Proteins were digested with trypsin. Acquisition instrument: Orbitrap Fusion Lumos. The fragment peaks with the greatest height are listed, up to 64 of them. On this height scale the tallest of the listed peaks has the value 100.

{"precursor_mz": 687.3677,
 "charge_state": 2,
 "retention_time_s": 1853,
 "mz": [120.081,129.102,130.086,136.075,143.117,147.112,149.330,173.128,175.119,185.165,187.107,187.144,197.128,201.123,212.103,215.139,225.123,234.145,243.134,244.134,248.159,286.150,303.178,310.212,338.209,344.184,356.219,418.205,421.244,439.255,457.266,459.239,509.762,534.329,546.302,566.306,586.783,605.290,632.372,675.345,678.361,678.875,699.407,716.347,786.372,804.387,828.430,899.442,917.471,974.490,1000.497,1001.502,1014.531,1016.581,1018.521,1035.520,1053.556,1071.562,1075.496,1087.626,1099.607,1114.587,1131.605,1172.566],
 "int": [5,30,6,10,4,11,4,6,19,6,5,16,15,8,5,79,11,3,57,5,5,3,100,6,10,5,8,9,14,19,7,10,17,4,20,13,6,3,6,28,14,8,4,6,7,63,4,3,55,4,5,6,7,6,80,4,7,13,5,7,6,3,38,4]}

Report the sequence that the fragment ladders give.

A precursor at m/z 687.3677 with charge 2+ means a neutral mass of 1372.721 Da.

The y ions, taken from the C-terminus, build up from water plus a proton (19.018):
y1 175.119: +156.101 = R
y2 303.178: +128.059 = Q
y3 418.205: +115.027 = D
y4 546.302: +128.097 = K
y5 675.345: +129.043 = E
y6 804.387: +129.042 = E
y7 917.471: +113.084 = L/I
y8 1018.521: +101.050 = T
y9 1131.605: +113.084 = L/I
The gap from the last y ion to the whole peptide (MH+) is 242.12, which corresponds to perhaps E + L/I, or K + N (order unknown)

b-ion series, N-terminus onward, starting at 1.007 (a proton):
b2 243.134: +242.127 = perhaps E + L/I, or K + N (order unknown)
b3 356.219: +113.085 = L/I
b4 457.266: +101.047 = T
b 828.430: +371.164 = residues not identified by this step
b 1071.562: +243.132 = perhaps D + K, or R + S (order unknown)
From the end of the b ladder to the whole peptide (MH+, less water): 284.16 = perhaps Q + R (order unknown)

From these steps alone: {242.127}LTLEEKDQR. L is written for L/I.

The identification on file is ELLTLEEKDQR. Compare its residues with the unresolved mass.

Gap 242.127 -> EL (242.127)
Calculated mass 1372.720 Da; observed 1372.721 Da.

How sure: firm
Matched peaks: y1 175.119, y2 303.178, y3 418.205, y4 546.302, y5 675.345, y6 804.387, y7 917.471, y7++ 459.239, y8 1018.521, y8++ 509.762, y9 1131.605, y9++ 566.306, b2 243.134, b3 356.219, b4 457.266, b7 828.430, b9 1071.562, y2-NH3 286.150, y6-H2O 786.372, y8-NH3 1001.502, y9-NH3 1114.587, b2-H2O 225.123, b3-H2O 338.209, b4-H2O 439.255, b9-H2O 1053.556, a2 215.139, parent-H2O++ 678.361, TLE internal 344.184